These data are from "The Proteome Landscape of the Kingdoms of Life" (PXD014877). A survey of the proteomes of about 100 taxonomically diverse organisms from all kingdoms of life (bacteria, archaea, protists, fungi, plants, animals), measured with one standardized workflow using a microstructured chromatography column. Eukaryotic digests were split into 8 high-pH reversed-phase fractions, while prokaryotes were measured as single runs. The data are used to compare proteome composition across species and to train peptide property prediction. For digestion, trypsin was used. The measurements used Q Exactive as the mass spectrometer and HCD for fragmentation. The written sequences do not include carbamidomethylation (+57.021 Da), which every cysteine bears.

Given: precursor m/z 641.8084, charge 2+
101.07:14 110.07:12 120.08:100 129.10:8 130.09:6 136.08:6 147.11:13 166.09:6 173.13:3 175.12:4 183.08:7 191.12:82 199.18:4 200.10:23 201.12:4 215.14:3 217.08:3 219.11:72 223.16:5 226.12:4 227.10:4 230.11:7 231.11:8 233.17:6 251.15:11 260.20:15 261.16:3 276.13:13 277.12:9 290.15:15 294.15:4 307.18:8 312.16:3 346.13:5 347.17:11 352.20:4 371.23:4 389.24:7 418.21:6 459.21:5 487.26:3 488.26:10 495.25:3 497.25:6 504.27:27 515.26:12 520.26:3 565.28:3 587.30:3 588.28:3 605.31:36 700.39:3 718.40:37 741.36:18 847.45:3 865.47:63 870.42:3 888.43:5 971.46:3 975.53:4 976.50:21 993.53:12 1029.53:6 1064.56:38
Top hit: HLTYPEFTQF
Assignment confidence: fairly high
Also possible: none found
Modified residues: none
Elemental formula: C62H83N13O17
Error: -0.6 ppm
Explained intensity: 28%
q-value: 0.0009
Neutral mass: 1281.602 Da
Specificity: one end was not made by the enzyme
Residues the ladder does not order: H1-L2, P5-E6
Annotated peaks: immonium Q 101.07 | immonium H 110.07 | immonium F 120.08 | immonium Y 136.08 | y1 166.09 | a2 223.16 | b2 251.15 | y2-18 276.13 | y2-17 277.12 | y2 294.15 | b3 352.20 | b8^2 495.25 | b4-18 497.25 | b4 515.26 | b6 741.36 | b7-18 870.42 | b7 888.43 | b8-18 971.46